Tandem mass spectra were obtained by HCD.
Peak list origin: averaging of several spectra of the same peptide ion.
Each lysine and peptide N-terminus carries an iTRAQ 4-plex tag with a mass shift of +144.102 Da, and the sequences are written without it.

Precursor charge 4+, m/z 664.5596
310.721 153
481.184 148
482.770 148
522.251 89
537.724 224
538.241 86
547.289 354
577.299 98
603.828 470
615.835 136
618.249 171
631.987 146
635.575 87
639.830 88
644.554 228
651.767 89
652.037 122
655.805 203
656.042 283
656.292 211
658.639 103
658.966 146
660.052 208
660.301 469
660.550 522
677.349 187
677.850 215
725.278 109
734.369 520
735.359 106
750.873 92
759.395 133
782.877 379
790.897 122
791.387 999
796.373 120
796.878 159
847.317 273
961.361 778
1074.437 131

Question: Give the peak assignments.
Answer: 310.721 = y3²⁺ +GKK | 482.770 = y6²⁺ +NDD | 547.289 = y7²⁺ +E | 603.828 = y8²⁺ +L | 677.349 = y9²⁺ +M[Oxidation] | 734.369 = y10²⁺ +N | 791.387 = y11²⁺ +N | 618.249 = b4 | 847.317 = b6 +ND | 961.361 = b7 +N | 1074.437 = b8 +I | 759.395 = y11-CH4SO²⁺ | 782.877 = y11-NH3²⁺ | 660.052 = parent-H2O⁴⁺ | 660.301 = parent-NH3⁴⁺ | 660.550 = parent-NH3⁴⁺ iso1 | 677.850 = y9²⁺ iso1

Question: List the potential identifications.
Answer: EDNDNDNINNM[Oxidation]LENDDGKK [0.99]

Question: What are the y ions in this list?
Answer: y3, y6, y7, y8, y9, y10 and y11.

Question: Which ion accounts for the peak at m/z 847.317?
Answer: The peak at m/z 847.317 is assigned to b6, which represents the first 6 residues (EDNDND), charge 1+.